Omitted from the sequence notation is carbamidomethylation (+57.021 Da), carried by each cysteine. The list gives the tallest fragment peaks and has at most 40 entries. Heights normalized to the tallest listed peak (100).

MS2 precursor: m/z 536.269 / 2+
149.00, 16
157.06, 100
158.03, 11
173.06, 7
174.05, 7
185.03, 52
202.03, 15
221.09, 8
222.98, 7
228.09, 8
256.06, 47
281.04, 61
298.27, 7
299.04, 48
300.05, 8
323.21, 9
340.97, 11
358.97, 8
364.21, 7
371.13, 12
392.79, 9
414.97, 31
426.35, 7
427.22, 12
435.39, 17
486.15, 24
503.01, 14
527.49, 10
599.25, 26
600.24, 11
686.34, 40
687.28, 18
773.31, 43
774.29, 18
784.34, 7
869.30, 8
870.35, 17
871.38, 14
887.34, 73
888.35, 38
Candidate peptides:
* ALNSSLDDAR(+10) - 99%
Calculated mass: 1070.5232 Da; Share of listed intensity explained: 73%; Bonds covered: 7 of 9; Protein's organism: Saccharomyces cerevisiae; Measured neutral mass: 1070.523 Da; Residues the ladder does not order: A1-L2, A9-R10
Ion assignments: {"157.06": "a2", "185.03": "y1 or b2", "256.06": "y2", "281.04": "b3-H2O", "299.04": "b3", "371.13": "y3", "486.15": "y4", "527.49": "parent-H2O++", "599.25": "y5", "600.24": "y5 M+1", "686.34": "y6", "687.28": "y6 M+1", "773.31": "y7", "774.29": "y7 M+1", "869.30": "b9-H2O or y8-H2O", "870.35": "b9-NH3 or y8-NH3", "887.34": "y8", "888.35": "y8 M+1"}

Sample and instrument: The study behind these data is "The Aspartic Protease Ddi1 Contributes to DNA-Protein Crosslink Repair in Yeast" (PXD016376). The sample was prepared from Saccharomyces cerevisiae. The enzyme used for digestion was trypsin. Instrument and fragmentation method: Orbitrap Fusion, HCD. Fragment masses are of low resolution, good to about 0.5 m/z.